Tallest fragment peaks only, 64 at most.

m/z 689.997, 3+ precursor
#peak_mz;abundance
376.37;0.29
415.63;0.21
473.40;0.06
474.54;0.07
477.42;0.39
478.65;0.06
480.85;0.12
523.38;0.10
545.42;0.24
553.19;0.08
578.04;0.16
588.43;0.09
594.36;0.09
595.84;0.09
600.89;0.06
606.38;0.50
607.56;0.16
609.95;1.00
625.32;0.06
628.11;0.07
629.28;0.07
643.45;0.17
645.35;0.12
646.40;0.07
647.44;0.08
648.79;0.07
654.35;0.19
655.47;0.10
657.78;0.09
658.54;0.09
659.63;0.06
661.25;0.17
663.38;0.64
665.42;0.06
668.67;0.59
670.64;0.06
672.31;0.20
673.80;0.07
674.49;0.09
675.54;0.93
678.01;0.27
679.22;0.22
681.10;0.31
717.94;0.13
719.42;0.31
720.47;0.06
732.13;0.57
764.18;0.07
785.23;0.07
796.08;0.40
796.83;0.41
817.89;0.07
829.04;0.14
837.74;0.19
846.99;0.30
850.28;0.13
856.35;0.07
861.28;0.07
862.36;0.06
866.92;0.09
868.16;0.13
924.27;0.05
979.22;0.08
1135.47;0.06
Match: [+229.1629]-DAM[+15.9949]HEMEEMIETK[+229.1629] (prob. 60%); [+229.1629]-DAMHEM[+15.9949]EEMIETK[+229.1629] (prob. 40%)
Fragment matches (top candidate):
376.37 → y1 +K[+229.1629]
477.42 → y2 +T
606.38 → y3 +E
719.42 → y4 +I
850.28 → y5 +M
480.85 → b6^2
609.95 → b8^2 +EE
675.54 → b9^2 +M
732.13 → b10^2 +I
796.83 → b11^2 +E
846.99 → b12^2 +T
588.43 → y3-H2O
817.89 → y11-H2O^2
600.89 → b8-H2O^2
672.31 → a4
545.42 → b7^2 or b3-H2O
607.56 → y3 isotope
720.47 → y4 isotope

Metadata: Organism: Homo sapiens. Sample details: run type: fraction series; material: hiPSC-derived pancreatic endocrine cells and adult pancreatic islets (mixed in TMT pool); extract: basic pH reversed-phase peptide fraction. Proteins were digested with trypsin. MS instrument: Orbitrap Fusion | fragmentation: CID. Fragment masses are of low resolution, good to about 0.5 m/z.